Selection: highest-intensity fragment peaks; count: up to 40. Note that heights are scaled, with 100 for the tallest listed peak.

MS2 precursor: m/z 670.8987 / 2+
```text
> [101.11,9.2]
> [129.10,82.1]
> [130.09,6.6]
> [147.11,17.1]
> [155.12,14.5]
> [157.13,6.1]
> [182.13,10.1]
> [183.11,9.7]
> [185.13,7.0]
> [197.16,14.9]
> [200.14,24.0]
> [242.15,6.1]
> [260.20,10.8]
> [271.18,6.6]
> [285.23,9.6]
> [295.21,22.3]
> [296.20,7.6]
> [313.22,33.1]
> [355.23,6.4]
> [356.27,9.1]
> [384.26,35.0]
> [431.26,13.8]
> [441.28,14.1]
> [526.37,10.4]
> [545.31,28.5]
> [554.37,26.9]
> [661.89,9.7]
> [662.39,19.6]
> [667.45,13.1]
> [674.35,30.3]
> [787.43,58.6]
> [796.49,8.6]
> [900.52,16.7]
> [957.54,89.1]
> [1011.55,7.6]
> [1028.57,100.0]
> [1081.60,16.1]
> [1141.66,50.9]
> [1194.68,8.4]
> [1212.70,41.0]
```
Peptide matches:
#1 KAIAGILENGNLK (0.99)
Theoretical neutral mass: 1339.7823 Da
Matched intensity: 96%
Bonds covered: 11 of 12
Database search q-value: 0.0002
Precursor neutral mass: 1339.783 Da
Termini: one end was not made by the enzyme
Assigned peaks:
y1 147.11
y2 260.20
y4 431.26
y5 545.31
y6 674.35
y7 787.43
y8 900.52
y9 957.54
y10 1028.57
y11 1141.66
y12 1212.70
b2 200.14
b3 313.22
b4 384.26
b5 441.28
b6 554.37
b7 667.45
b8 796.49
b11 1081.60
b12 1194.68
y1-18 129.10
y1-17 130.09
y10-17 1011.55
b2-18 182.13
b2-17 183.11
b3-18 295.21
b3-17 296.20
a1 101.11
a3 285.23
a4 356.27
a6 526.37
precursor-18(2+) 661.89
precursor-17(2+) 662.39
internal AI-28 157.13
internal AI 185.13
internal IAG 242.15
internal IAGI 355.23

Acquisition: Source organism: Prevotella intermedia ATCC 25611 = DSM 20706. The sample: strain: ATCC 25611. Digest: trypsin. Spectra were acquired on Orbitrap Fusion Lumos.